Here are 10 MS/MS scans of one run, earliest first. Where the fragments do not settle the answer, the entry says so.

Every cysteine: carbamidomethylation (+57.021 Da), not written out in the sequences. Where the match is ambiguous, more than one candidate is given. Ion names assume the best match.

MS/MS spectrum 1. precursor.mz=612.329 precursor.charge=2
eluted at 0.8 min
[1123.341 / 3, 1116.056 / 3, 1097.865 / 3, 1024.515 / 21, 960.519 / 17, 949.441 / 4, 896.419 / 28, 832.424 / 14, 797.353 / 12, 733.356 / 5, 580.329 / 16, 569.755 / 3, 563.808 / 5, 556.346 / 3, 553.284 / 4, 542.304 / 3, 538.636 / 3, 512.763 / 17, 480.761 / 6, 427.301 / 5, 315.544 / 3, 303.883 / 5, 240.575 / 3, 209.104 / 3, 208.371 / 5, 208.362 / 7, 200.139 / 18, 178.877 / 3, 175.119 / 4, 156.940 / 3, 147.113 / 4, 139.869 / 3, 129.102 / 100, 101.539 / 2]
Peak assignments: no assignments
Best match: no confident match

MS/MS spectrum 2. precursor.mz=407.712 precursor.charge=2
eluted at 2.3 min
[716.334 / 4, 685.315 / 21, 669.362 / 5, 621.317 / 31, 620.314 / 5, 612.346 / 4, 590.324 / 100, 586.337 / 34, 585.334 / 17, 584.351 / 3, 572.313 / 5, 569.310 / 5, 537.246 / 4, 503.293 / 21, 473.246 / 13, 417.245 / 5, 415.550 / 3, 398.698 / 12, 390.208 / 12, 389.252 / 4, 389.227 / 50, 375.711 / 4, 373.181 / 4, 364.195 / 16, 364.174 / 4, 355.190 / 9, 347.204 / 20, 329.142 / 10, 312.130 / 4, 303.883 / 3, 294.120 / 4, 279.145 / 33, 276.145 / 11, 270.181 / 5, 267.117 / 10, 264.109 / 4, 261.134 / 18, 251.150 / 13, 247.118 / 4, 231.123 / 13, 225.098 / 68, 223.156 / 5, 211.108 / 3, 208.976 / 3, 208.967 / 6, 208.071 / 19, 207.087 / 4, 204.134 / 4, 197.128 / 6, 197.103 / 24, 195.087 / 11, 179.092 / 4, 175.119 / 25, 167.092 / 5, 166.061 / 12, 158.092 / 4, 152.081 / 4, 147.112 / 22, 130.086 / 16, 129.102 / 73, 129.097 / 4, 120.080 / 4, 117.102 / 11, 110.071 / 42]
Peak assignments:
* 175.119 = y1
* 390.208 = y4
* 503.293 = y5
* 590.324 = y6
* 364.195 = y7²⁺
* 225.098 = b2
* 312.130 = b3
* 158.092 = y1-NH3
* 373.181 = y4-NH3
* 572.313 = y6-H2O
* 355.190 = y7-H2O²⁺
* 207.087 = b2-H2O
* 294.120 = b3-H2O
* 197.103 = a2
* 110.071 = imm(H)
Best match: SHSLSGAR
Estimated confidence: 90%
Modifications: none
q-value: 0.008
Organism: Homo sapiens

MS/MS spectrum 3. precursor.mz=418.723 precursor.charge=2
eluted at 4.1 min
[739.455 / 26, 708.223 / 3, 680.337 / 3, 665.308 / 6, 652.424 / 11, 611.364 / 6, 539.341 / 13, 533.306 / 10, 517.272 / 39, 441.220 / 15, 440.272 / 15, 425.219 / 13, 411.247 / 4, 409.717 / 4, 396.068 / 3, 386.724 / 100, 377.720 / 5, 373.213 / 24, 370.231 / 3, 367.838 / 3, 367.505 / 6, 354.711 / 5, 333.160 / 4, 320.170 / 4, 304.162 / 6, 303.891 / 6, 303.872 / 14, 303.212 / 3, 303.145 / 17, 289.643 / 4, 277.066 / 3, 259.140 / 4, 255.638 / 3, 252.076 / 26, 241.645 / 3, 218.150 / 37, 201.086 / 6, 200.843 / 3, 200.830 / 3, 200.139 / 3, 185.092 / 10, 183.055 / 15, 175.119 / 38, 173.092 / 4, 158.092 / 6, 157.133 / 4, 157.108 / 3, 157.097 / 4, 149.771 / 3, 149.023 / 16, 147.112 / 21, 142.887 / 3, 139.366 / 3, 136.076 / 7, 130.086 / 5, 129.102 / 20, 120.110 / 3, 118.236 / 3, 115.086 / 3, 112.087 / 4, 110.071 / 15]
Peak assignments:
* 147.112 = y1
* 218.150 = y2
* 517.272 = y5
* 259.140 = y5²⁺
* 680.337 = y6
* 320.170 = b2
* 129.102 = y1-H2O
* 130.086 = y1-NH3
* 200.139 = y2-H2O
* 303.145 = b2-NH3
* 409.717 = prec-H2O²⁺
* 112.087 = imm(R-NH3)
* 136.076 = imm(Y)
Best match: RYQGNAK
Estimated confidence: 45%
Not ruled out: something unlisted (55%)

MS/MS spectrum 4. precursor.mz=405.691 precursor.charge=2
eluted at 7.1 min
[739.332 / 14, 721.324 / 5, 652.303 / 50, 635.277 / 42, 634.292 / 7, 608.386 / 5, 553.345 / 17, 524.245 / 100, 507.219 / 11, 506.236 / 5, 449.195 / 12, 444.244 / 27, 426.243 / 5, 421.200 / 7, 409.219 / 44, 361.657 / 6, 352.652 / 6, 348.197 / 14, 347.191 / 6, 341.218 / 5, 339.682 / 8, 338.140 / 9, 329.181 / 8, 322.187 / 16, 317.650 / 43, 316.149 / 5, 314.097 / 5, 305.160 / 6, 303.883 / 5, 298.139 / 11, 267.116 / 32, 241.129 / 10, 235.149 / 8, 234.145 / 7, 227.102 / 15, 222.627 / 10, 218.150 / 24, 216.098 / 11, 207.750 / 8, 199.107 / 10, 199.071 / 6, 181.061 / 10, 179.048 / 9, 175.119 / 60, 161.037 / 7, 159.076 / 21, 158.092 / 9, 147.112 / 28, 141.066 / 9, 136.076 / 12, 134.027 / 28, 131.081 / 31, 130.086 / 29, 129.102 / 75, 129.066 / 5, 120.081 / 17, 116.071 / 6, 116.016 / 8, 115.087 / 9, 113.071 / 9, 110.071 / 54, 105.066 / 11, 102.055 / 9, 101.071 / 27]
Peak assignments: no assignments
Best match: unassigned

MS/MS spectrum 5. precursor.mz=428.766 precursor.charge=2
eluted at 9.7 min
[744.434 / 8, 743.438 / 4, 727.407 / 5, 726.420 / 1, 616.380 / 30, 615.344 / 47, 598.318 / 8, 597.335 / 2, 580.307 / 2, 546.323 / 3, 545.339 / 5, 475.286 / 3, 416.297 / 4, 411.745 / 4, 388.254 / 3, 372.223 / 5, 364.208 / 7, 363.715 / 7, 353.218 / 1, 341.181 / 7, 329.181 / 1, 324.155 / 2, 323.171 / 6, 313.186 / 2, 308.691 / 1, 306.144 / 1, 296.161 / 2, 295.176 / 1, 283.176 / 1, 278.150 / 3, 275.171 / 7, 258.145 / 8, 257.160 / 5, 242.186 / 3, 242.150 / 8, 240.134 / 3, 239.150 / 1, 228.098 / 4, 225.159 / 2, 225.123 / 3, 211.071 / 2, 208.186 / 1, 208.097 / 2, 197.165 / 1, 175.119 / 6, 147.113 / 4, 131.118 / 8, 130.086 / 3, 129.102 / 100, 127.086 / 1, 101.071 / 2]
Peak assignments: no assignments
Best match: unassigned

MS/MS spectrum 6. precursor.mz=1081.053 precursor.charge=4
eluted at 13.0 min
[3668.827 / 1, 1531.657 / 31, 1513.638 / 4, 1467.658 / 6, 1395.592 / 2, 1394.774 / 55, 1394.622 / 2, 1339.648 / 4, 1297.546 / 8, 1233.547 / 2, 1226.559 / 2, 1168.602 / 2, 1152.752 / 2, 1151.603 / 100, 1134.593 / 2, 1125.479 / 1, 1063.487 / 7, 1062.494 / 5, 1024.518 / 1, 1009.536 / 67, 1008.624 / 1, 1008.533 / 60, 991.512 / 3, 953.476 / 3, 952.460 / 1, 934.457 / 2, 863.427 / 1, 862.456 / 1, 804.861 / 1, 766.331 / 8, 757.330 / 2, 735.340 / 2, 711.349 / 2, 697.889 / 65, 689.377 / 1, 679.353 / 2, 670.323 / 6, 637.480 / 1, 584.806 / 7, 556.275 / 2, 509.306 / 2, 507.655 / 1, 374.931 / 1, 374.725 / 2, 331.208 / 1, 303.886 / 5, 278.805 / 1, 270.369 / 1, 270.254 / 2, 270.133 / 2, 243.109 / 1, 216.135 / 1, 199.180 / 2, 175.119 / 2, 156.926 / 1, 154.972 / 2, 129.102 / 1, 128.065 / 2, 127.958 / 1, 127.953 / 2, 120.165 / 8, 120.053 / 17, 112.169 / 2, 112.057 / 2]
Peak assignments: no assignments
Best match: unidentified

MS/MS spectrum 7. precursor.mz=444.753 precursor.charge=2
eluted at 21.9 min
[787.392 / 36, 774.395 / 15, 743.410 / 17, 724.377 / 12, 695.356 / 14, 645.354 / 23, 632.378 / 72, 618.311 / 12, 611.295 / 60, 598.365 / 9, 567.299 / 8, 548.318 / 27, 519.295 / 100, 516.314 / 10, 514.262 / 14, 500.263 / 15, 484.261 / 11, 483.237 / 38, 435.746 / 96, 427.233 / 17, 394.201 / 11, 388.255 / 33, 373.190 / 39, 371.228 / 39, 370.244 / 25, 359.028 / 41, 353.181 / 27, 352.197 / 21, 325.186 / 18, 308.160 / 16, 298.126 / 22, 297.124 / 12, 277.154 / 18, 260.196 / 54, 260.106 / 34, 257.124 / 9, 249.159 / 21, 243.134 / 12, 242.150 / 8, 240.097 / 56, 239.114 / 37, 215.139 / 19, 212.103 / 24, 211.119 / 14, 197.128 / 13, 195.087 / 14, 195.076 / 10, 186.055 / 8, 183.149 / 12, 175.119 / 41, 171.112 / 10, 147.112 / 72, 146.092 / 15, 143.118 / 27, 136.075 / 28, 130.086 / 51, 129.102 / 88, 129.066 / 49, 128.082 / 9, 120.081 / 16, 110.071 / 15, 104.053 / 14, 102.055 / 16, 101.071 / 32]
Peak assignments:
* 147.112 = y1
* 260.196 = y2
* 388.255 = y3
* 519.295 = y4
* 632.378 = y5
* 257.124 = b2
* 129.102 = y1-H2O
* 130.086 = y1-NH3
* 370.244 = y3-H2O
* 371.228 = y3-NH3
* 743.410 = y6-NH3
* 239.114 = b2-H2O
* 240.097 = b2-NH3
* 352.197 = b3-H2O
* 353.181 = b3-NH3
* 483.237 = b4-H2O
* 611.295 = b5-H2O
* 724.377 = b6-H2O
* 101.071 = a1
* 435.746 = prec-H2O²⁺
* 242.150 = int QI
* 260.106 = int MQ
* 373.190 = int QIM
* 104.053 = imm(M)
Best match: QQIMQLK
Estimated confidence: 95%
Modifications: none
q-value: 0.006
Organism: Homo sapiens

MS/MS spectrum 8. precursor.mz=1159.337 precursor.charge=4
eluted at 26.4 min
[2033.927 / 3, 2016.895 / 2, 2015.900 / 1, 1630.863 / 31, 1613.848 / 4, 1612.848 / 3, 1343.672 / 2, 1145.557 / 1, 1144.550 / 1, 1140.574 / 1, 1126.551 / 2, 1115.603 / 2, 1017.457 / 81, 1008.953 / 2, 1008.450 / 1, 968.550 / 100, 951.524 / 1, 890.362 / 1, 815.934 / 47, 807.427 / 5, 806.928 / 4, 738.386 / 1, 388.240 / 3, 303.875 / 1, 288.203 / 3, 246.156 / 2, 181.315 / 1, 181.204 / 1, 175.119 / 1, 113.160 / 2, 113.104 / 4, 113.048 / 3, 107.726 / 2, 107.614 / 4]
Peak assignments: no assignments
Best match: no confident match

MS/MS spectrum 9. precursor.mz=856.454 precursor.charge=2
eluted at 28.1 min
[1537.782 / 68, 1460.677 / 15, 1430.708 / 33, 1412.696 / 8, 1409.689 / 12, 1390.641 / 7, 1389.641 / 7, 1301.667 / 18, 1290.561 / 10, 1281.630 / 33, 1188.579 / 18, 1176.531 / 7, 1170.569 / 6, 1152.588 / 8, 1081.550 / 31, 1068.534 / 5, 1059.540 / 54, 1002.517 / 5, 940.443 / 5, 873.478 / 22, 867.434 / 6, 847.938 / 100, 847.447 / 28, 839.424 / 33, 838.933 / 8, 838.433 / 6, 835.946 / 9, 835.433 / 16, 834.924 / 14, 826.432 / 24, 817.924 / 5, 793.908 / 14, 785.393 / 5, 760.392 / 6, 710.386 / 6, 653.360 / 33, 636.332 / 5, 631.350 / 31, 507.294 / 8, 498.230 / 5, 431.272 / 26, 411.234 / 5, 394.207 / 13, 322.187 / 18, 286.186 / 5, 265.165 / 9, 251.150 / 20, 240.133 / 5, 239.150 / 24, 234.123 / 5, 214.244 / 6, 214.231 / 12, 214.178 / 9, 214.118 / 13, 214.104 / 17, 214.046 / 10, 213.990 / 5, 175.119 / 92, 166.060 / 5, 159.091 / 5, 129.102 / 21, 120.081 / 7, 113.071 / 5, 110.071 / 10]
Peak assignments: no assignments
Best match: no reliable match

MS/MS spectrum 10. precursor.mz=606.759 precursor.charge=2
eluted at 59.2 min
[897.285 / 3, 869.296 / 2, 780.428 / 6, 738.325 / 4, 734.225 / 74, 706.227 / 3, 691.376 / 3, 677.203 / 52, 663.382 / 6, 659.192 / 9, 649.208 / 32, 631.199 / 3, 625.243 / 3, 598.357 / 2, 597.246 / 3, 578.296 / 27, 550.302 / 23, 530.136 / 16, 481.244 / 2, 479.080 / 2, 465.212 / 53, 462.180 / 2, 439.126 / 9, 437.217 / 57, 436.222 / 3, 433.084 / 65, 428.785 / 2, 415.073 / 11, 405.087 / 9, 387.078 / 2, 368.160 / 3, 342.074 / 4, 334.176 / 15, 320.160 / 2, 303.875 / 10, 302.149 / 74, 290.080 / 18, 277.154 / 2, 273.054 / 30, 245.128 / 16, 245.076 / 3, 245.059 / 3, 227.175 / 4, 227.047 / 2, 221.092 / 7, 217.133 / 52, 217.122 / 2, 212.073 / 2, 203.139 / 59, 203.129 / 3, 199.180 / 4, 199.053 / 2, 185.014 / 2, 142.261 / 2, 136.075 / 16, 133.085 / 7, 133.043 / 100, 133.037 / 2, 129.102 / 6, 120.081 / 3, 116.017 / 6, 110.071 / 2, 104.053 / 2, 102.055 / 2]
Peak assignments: no assignments
Best match: unassigned

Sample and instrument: The sample analysed here came from Homo sapiens. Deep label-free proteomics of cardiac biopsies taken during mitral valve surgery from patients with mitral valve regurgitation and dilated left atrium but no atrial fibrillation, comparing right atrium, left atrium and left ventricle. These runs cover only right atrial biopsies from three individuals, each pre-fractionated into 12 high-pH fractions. Experimental condition: material: right atrium biopsy; clinical group: mitral valve regurgitation; fraction: 9. Digestion protease: trypsin. Recorded with HCD fragmentation (instrument: Q Exactive).